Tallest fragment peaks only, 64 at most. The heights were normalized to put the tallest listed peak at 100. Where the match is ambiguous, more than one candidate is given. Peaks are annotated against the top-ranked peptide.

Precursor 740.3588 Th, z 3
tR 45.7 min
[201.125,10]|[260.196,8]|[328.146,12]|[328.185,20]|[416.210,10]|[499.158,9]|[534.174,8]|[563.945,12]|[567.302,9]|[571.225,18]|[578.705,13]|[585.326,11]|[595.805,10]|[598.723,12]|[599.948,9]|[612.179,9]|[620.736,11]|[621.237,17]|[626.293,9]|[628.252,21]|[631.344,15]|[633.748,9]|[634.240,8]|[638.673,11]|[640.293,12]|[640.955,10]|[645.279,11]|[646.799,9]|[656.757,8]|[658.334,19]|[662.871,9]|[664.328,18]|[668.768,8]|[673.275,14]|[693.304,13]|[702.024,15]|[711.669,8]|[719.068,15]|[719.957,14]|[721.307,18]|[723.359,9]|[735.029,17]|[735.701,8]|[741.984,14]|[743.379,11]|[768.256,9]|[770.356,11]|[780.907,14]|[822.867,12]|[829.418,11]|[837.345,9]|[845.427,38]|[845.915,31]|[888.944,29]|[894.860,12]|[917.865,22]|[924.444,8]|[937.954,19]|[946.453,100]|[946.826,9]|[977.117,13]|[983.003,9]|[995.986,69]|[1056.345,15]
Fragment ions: 260.196 (y2) | 567.302 (y5) | 723.359 (y12++) | 845.427 (y14++) | 888.944 (y15++) | 946.453 (y16++) | 995.986 (y17++) | 664.328 (y17+++) | 702.024 (y18+++) | 328.185 (b3) | 646.799 (b11++) | 937.954 (y16-NH3++) | 201.125 (a2)
Rank 1: DLVDSPFSHFFVNFSYGLK
Assignment confidence: 0.90
PTMs: none
Formula: C107H147N23O29
Mass error: -8.5 ppm
Bond coverage: 9 of 18
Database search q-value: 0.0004
Observed mass: 2218.055 Da
Residues whose order the peaks leave open: P6-F7, S8-F11, V12-F14, S15-G17, L18-K19

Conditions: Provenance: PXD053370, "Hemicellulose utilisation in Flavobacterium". Taxon: Flavobacterium sp. F52. Experimental condition: material: whole cells; medium: minimal A medium with glucose. The protease here was trypsin. The peptides were measured on Orbitrap Fusion.